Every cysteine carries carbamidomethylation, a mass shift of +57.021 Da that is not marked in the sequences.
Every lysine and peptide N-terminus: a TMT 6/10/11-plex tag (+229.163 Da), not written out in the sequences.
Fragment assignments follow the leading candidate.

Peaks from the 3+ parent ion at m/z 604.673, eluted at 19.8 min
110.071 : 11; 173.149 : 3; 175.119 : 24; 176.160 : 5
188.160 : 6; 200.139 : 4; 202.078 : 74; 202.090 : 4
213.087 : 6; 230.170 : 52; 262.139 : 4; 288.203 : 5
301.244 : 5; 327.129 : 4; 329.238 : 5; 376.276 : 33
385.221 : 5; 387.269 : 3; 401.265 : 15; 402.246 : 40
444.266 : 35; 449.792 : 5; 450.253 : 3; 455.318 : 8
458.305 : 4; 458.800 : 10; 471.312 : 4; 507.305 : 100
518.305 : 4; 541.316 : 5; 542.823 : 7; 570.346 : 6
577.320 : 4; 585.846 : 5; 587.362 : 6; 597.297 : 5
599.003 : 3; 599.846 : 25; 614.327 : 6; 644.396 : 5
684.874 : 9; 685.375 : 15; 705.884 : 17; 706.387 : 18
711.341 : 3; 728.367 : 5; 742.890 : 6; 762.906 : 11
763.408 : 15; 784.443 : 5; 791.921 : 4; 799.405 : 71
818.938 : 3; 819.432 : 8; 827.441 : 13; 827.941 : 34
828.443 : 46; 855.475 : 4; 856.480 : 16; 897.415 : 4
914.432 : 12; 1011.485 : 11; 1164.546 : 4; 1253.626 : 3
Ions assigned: y1 +R = 175.119 | y2 +I = 288.203 | y3 +N = 402.246 | y5 +PD = 614.327 | y6 +N = 728.367 | y7 +A = 799.405 | y8 +N(deam) = 914.432 | y9 +P = 1011.485 | y10++ +K = 684.874 | b1 +V = 329.238 | b2 +D = 444.266 | b3++ +K = 401.265 | b4++ +P = 449.792 | b5++ +N(deam) = 507.305 | b6++ +A = 542.823 | b7++ +N = 599.846 | b9++ +PD = 705.884 | b10++ +N = 762.906 | y3-NH3 = 385.221 | y5-NH3 = 597.297 | y6-NH3 = 711.341 | a1 = 301.244 | int(PN(deam)) = 213.087 | int(NPD) = 327.129 | int(KP) = 455.318 | int(DKP) = 570.346 | int(DKPN(deam)) = 685.375 | tag ion = 230.170 | b9++ isotope = 706.387 | b10++ isotope = 763.408
Matches:
1. VDKPN(deam)ANPDNIR (prob. 0.99)
Share of listed intensity explained: 61%; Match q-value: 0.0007; Stretches of unproven order: P8-D9

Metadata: Species sampled: Chryseobacterium sp. P567. Sample details: strain: WX1; material: cells; time: 24 h; medium: doxycycline degradation medium. Protease for the digest: trypsin. Run on Orbitrap Exploris 480, fragmented with HCD.